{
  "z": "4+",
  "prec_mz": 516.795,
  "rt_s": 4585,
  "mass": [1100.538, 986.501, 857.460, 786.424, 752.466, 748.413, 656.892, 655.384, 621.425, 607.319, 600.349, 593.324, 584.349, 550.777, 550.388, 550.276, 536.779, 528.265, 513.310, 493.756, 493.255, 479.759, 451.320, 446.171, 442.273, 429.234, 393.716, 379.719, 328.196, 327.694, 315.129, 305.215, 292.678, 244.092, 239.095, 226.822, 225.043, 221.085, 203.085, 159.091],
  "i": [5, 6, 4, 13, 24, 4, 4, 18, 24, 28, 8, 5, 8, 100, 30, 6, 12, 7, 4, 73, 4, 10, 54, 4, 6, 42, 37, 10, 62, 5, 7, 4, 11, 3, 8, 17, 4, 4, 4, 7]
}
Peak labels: y(1) +K(+304.21) = 451.320; y(2) +V = 550.388; y(3) +A = 621.425; y(4) +M = 752.466; b(1) +(+304.21)-H = 442.273; b(2) +A = 513.310; b(3) +A = 584.349; b(3)++ = 292.678; b(4) +A = 655.384; b(4)++ = 328.196; b(5) +M = 786.424; b(5)++ = 393.716; b(6) +A = 857.460; b(6)++ = 429.234; b(7) +E = 986.501; b(7)++ = 493.756; b(8) +N = 1100.538; b(8)++ = 550.777; b(9)++ +I = 607.319; internal-AM = 203.085; internal-EN = 244.092; internal-AEN = 315.129; internal-MAEN = 446.171; intact tag = 305.215
Rank 1: (+304.21)-HAAAMAENIVMAVK(+304.21) 0.99
Elemental formula: C78[13C]14H156N20[15N]4O24S2; Calculated monoisotopic mass: 2063.1517 Da; Precursor neutral mass: 2063.151 Da; Order not fixed by the main ion series: none

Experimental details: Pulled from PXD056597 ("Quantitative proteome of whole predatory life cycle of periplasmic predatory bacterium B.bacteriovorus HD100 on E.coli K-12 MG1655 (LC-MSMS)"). Organism of origin: Bdellovibrio bacteriovorus HD100. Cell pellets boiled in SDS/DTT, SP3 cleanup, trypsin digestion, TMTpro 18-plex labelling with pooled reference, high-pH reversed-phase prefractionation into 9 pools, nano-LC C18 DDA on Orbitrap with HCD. Enzyme: trypsin. Measured on Orbitrap Fusion Lumos.